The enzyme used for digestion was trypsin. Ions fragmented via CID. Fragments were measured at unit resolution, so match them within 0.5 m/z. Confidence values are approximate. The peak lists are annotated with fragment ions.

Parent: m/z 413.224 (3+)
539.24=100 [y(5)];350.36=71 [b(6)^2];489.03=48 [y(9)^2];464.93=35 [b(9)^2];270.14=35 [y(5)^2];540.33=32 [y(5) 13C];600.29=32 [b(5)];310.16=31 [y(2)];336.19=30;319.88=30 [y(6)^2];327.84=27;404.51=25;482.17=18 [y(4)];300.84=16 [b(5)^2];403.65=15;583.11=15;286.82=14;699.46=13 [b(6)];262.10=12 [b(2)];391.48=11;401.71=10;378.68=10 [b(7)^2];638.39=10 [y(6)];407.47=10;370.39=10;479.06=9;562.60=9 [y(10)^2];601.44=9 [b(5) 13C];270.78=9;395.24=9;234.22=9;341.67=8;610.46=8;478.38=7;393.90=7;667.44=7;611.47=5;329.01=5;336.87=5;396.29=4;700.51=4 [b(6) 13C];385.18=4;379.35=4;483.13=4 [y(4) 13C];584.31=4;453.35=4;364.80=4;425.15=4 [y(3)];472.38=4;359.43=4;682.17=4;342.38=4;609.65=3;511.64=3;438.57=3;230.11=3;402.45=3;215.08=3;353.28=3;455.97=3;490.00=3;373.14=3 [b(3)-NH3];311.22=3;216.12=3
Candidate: NFKPIVGGDYK
ID confidence: 0.99
Molecular formula: C58H88N14O16
Cleavages seen: 7 of 10
Protein's organism: Butyrivibrio fibrisolvens
Measured neutral mass: 1236.650 Da
Residues the ladder does not order: K3-I5, Y10-K11